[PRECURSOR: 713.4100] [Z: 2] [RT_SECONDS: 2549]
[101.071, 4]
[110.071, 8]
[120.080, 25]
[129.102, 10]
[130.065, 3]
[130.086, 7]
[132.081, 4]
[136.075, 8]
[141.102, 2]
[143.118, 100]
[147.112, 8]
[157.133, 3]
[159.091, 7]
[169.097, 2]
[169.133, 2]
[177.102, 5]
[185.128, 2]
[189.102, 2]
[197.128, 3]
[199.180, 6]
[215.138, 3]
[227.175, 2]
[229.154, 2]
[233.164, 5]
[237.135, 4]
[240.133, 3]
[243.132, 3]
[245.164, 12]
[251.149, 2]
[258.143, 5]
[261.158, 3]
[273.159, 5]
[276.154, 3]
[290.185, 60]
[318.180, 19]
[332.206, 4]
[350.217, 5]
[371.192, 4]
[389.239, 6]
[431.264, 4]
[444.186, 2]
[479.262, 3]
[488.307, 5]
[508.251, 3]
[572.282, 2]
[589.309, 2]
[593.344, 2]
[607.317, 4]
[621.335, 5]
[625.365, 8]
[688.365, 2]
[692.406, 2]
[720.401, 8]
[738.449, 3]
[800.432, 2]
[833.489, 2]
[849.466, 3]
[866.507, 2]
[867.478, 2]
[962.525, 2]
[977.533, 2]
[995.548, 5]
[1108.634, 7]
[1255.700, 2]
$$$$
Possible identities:
  [+57.0215]-LFLEQIHVLEK - probable, 90%
PTMs: carbamidomethylation on the N-terminus | Mass error: +1.9 ppm | Share of listed intensity explained: 74% | Cleavages seen: 10 of 10 | Measured neutral mass: 1424.805 Da | Order not shown by the fragments: none
Fragment annotation: Q immonium (101.07), H immonium (110.07), F immonium (120.08), y1-18 (129.10), y1-17 (130.09), a1 (143.12), y1 (147.11), int LE-28 (215.14), int FL-28 (233.16), int HV (237.14), int LE (243.13), int IH (251.15), y2-18 (258.14), int FL (261.16), y2 (276.15), a2 (290.19), b2 (318.18), int IHV (350.22), int LEQ (371.19), y3 (389.24), b3 (431.26), int HVLE (479.26), y4 (488.31), int EQIH (508.25), y5 (625.37), b5 (688.37), y6 (738.45), y7 (866.51), y8-18 (977.53), y8 (995.55), y9 (1108.63), y10 (1255.70)

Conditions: Digest: trypsin. Spectra were acquired by HCD fragmentation.